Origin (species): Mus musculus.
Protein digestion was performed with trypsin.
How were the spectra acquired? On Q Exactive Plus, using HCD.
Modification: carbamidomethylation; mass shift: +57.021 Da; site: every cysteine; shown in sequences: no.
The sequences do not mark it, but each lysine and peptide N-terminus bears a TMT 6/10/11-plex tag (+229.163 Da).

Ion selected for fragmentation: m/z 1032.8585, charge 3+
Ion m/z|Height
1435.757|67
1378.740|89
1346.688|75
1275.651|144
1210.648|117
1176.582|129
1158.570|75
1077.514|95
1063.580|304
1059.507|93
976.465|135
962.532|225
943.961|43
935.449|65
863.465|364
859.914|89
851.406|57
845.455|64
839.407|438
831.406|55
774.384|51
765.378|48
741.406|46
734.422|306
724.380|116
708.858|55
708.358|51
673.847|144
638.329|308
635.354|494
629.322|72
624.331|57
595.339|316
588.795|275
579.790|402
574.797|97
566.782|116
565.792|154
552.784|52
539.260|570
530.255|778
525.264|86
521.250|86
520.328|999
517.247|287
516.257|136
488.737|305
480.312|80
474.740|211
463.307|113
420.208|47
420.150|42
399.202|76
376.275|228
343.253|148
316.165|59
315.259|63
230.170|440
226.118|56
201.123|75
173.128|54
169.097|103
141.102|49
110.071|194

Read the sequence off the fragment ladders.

The precursor is at m/z 1032.8585, its charge is 3+, and its neutral mass is 3095.554 Da.

y series from the C-terminal end, starting value H2O + H+ (19.018):
y1 376.275: +357.257 = K(+229.16)
y2 463.307: +87.032 = S
y3 520.328: +57.021 = G
y4 635.354: +115.026 = D
y5 734.422: +99.068 = V
y6 863.465: +129.043 = E
y7 962.532: +99.067 = V
y8 1063.580: +101.048 = T
y9 1210.648: +147.068 = F
y11 1378.740: +168.092 = a mass that would fit A + P
y12 1435.757: +57.017 = G
Final y -> MH+: 1660.80 = an open gap

The b ladder begins at 1.007 (a proton) and is read from the N-terminus:
b1 343.253: +342.246 = L/I with the terminal +229.16
b2 480.312: +137.059 = H
b3 595.339: +115.027 = D
b4 724.380: +129.041 = E
b5 839.407: +115.027 = D
b6 976.465: +137.058 = H
b7 1077.514: +101.049 = T
b8 1176.582: +99.068 = V
b9 1275.651: +99.069 = V
b10 1346.688: +71.037 = A

Joining the ladders at b 1346.688 and y 1435.757: 315.12 = a mass that would fit E + W

What the steps support is LHDEDHTVVA{315.12}G{168.092}FTVEVDGSK; they leave the rest open. Leu and Ile weigh the same, so both are written L.

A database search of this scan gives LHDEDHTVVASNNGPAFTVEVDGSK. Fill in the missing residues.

- SNN: calculated 315.118, observed 315.12
- PA: calculated 168.090, observed 168.092
The whole peptide comes to 3095.557 Da, against 3095.554 measured.

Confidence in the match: 0.99
Fragment annotation: 376.28 y1; 463.31 y2; 520.33 y3; 635.35 y4; 734.42 y5; 863.47 y6; 962.53 y7; 1063.58 y8; 1210.65 y9; 1378.74 y11; 1435.76 y12; 343.25 b1; 480.31 b2; 595.34 b3; 724.38 b4; 839.41 b5; 420.21 b5(2+); 976.47 b6; 488.74 b6(2+); 1077.51 b7; 539.26 b7(2+); 1176.58 b8; 588.80 b8(2+); 1275.65 b9; 638.33 b9(2+); 1346.69 b10; 673.85 b10(2+); 774.38 b12(2+); 831.41 b13(2+); 859.91 b14(2+); 943.96 b16(2+); 845.46 y6-H2O; 1059.51 b7-H2O; 530.26 b7-H2O(2+); 1158.57 b8-H2O; 579.79 b8-H2O(2+); 629.32 b9-H2O(2+); 708.36 b11-H2O(2+); 765.38 b12-H2O(2+); 851.41 b14-NH3(2+); 935.45 b16-NH3(2+); 315.26 a1; 141.10 int(PA-CO); 169.10 int(PA); 173.13 int(TV-CO); 201.12 int(TV); 226.12 int(GPA); 316.17 int(PAF); 110.07 imm H; 230.17 intact tag; 708.86 b11-H2O(2+) isotope